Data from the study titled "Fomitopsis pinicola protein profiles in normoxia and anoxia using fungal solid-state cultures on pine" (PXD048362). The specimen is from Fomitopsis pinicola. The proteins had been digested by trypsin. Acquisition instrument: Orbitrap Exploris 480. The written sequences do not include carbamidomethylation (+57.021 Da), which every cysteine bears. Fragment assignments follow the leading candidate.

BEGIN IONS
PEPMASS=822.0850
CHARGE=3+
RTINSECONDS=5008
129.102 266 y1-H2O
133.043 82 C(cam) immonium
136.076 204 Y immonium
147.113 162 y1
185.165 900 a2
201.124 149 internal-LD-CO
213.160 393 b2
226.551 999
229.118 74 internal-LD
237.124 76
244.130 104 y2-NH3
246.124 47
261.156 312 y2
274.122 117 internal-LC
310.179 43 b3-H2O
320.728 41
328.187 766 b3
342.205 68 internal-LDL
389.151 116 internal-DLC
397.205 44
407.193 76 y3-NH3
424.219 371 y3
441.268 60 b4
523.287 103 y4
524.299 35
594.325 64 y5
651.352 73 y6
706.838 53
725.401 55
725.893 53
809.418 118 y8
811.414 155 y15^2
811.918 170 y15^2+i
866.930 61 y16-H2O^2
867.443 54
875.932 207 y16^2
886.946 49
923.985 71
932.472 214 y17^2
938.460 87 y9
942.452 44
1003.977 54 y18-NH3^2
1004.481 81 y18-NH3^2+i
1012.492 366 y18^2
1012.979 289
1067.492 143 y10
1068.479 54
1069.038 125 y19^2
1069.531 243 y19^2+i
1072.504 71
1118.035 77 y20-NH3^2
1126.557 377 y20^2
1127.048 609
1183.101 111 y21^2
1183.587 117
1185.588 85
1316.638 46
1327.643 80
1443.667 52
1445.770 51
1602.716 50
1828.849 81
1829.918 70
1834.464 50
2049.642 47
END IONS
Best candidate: VLDLCIEGDRLLEEGTGAVYNK
Confidence in the match: 99%
Also possible: nothing close
Chemical formula: C106H174N28O37S; Matched intensity: 68%; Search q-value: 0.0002; From protein: Peptidase M24 domain-containing protein (FOMPIDRAFT_1023315, S8FTC9); Precursor neutral mass: 2463.233 Da; Order not shown by the fragments: G8-L12, G15-T16